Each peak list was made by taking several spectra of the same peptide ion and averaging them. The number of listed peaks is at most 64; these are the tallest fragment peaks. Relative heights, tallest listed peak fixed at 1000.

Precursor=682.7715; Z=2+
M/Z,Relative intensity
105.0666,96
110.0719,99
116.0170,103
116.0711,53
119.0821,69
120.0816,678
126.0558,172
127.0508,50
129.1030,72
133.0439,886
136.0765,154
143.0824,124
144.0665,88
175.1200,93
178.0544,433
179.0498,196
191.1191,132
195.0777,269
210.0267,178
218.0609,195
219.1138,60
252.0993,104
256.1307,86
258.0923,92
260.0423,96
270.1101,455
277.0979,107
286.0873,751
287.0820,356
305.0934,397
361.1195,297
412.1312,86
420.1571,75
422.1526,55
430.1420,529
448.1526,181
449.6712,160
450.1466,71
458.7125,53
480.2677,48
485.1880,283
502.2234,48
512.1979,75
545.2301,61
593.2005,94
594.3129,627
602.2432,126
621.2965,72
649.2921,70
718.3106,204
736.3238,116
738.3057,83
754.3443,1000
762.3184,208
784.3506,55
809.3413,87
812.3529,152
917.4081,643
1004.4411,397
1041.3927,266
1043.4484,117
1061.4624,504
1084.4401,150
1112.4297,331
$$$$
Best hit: [Acetyl]-TC[Carbamidomethyl]GSYC[Carbamidomethyl]GGRAFS
Est. probability: 0.99
Modifications: acetylation on the N-terminus, carbamidomethylation on C2 and carbamidomethylation on C6
Chemical formula: C55H81N17O20S2
Theoretical neutral mass: 1363.5285 Da
Share of listed intensity explained: 67%
From protein: Keratin, type II cuticular Hb6 (KRT86, O43790)
Location: 2-13
Order not fixed by the main ion series: F11-S12
Ions assigned: {"a(1)": 116.0711, "imm(F)": 120.0816, "imm(C(cam))": 133.0439, "imm(Y)": 136.0765, "b(1)": 144.0665, "internal AF-CO": 191.1191, "internal C[Carbamidomethyl]G": 218.0609, "internal AF": 219.1138, "b(2)-H2O": 286.0873, "internal C[Carbamidomethyl]GS-H2O": 287.0820, "internal C[Carbamidomethyl]GS": 305.0934, "b(3)": 361.1195, "a(4)": 420.1571, "b(4)-H2O": 430.1420, "b(4)": 448.1526, "y(4)": 480.2677, "b(9)-H2O 2+": 512.1979, "b(5)-H2O": 593.2005, "y(6)": 594.3129, "y(11)-H2O 2+": 602.2432, "y(7)-H2O": 736.3238, "y(7)": 754.3443, "y(8)": 917.4081, "y(9)": 1004.4411, "b(9)": 1041.3927, "y(10)-H2O": 1043.4484, "y(10)": 1061.4624, "a(10)": 1084.4401, "b(10)": 1112.4297}

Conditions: Taxonomy: Homo sapiens. Fragmented by HCD.